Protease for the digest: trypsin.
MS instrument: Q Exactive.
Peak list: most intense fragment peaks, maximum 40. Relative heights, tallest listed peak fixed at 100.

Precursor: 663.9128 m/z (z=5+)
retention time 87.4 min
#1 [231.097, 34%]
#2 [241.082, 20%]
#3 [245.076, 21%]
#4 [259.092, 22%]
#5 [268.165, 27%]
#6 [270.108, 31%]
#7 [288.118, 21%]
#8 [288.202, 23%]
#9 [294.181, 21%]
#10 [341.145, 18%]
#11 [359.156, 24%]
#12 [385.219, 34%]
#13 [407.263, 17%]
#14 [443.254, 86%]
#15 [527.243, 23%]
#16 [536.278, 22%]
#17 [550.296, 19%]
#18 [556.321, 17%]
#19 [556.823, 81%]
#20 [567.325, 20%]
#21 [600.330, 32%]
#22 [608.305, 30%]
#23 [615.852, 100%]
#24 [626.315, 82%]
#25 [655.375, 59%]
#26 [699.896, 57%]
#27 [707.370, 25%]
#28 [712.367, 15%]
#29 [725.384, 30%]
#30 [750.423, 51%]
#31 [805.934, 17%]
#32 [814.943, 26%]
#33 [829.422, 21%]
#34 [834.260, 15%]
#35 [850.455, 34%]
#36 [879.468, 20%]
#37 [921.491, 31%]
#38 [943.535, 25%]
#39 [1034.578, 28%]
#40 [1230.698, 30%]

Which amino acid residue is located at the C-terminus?
Lysine, symbol K.

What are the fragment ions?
[(385.219, "y3 +HTK"), (850.455, "y7"), (921.491, "y8 +A"), (1034.578, "y9 +I"), (567.325, "y10 2+ +V"), (1230.698, "y11 +P"), (615.852, "y11 2+"), (443.254, "y12 3+ +P"), (699.896, "y13 2+ +A"), (750.423, "y14 2+ +T"), (814.943, "y15 2+ +E"), (879.468, "y16 2+ +E"), (288.118, "b3 +GTE"), (359.156, "b4 +A"), (527.243, "b6 +PA"), (626.315, "b7 +V"), (725.384, "b8 +V"), (655.375, "y12-H2O 2+"), (805.934, "y15-H2O 2+"), (270.108, "b3-H2O"), (341.145, "b4-H2O"), (608.305, "b7-H2O"), (707.370, "b8-H2O"), (231.097, "int TE"), (241.082, "int EE-H2O"), (245.076, "int ED"), (259.092, "int EE"), (268.165, "int PAV"), (294.181, "int PPV"), (407.263, "int PPVI")]

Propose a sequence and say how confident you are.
{"GTEAPAVVTEEEDDDEETAPPVIAPRPDHTK": 0.99}

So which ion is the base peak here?
What appears at m/z 615.852 is y11 2+, namely the last 11 residues (PVIAPRPDHTK), charge 2+.